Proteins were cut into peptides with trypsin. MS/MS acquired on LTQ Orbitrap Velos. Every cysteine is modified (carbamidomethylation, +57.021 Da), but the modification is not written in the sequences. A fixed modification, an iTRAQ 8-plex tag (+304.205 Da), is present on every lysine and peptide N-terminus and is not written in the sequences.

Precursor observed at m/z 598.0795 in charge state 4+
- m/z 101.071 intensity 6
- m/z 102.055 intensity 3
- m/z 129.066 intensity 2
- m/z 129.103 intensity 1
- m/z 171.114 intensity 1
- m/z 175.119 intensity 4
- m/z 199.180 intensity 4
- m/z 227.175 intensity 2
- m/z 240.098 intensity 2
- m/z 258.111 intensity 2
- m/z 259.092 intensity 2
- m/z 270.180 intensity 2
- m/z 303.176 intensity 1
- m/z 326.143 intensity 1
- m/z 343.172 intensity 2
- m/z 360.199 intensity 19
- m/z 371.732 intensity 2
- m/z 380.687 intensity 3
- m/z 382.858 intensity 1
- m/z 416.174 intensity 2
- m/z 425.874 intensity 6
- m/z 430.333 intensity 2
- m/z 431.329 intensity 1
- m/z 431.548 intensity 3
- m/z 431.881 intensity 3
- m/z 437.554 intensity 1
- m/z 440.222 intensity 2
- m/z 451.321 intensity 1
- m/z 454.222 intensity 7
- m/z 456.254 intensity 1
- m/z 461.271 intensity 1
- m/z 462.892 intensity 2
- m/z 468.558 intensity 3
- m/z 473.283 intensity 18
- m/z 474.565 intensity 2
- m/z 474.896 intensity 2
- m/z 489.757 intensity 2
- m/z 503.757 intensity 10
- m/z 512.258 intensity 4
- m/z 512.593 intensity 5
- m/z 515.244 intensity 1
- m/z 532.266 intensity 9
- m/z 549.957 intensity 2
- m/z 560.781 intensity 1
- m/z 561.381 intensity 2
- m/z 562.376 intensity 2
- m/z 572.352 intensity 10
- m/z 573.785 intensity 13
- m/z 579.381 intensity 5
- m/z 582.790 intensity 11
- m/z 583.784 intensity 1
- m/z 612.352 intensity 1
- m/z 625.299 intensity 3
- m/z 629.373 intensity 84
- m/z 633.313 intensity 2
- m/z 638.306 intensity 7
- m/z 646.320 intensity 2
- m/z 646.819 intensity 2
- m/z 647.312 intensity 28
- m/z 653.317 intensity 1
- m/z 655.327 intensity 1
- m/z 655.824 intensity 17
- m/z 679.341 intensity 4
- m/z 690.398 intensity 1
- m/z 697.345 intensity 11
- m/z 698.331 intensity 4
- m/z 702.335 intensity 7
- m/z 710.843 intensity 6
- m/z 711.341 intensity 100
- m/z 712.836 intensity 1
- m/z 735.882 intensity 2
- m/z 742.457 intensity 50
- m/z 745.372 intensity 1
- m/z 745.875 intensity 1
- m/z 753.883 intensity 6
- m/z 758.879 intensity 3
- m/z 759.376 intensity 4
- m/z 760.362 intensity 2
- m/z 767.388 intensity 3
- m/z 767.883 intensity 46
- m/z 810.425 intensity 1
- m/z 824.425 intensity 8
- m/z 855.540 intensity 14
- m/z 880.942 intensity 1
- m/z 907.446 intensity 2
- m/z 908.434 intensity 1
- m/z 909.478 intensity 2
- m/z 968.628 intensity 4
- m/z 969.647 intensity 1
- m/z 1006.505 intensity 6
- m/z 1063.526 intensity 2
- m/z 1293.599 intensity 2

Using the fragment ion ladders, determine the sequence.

The precursor has m/z 598.0795 and charge 4+, which gives a neutral mass of 2388.289 Da.

y ions, from the C-terminus, starting at water plus a proton (19.018):
y1 175.119: +156.101 = R
y2 303.176: +128.057 = Q
y3 360.199: +57.023 = G
y4 473.283: +113.084 = L/I
y5 572.352: +99.069 = V
y6 629.373: +57.021 = G
y7 742.457: +113.084 = L/I
y8 855.540: +113.083 = L/I
y9 968.628: +113.088 = L/I
Delta (MH+ - last y): 1420.67 = unidentified residues

b ladder (N-terminus first), start = proton (1.007):
b? 646.320: +645.313 = unidentified residues
b? 760.362: +114.042 = N
b? 907.446: +147.084 = F
b? 1006.505: +99.059 = V
b? 1063.526: +57.021 = G
b? 1293.599: +230.073 = a mass that would fit D + D, or E + T

Joining the ladders at b 1293.599 and y 968.628: 128.08 = Q

These singly charged ions give only part of the sequence: <645.313>NFVG<230.073>QLLLGVLGQR. Read L as L or I.

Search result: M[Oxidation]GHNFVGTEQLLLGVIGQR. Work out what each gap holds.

645.313: [iTRAQ8plex]-M[Oxidation]GH, 645.321 by calculation
230.073: TE, 230.090 by calculation
Peptide mass: 2388.289 Da (calculated).

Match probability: 0.99
Explained peaks: 175.119 y1, 303.176 y2, 360.199 y3, 473.283 y4, 572.352 y5, 629.373 y6, 742.457 y7, 371.732 y7^2, 855.540 y8, 968.628 y9, 646.320 b3, 760.362 b4, 380.687 b4^2, 907.446 b5, 454.222 b5^2, 1006.505 b6, 503.757 b6^2, 1063.526 b7, 532.266 b7^2, 582.790 b8^2, 1293.599 b9, 647.312 b9^2, 711.341 b10^2, 767.883 b11^2, 824.425 b12^2, 909.478 b14^2, 343.172 y3-17, 456.254 y4-17, 612.352 y6-17, 573.785 b8-18^2, 638.306 b9-18^2, 702.335 b10-18^2, 758.879 b11-18^2, 759.376 b11-17^2, 171.114 int LG, 199.180 int LL-28, 227.175 int LL, 270.180 int LGV, 416.174 int GTEQ, 101.071 imm. Q, 102.055 imm. E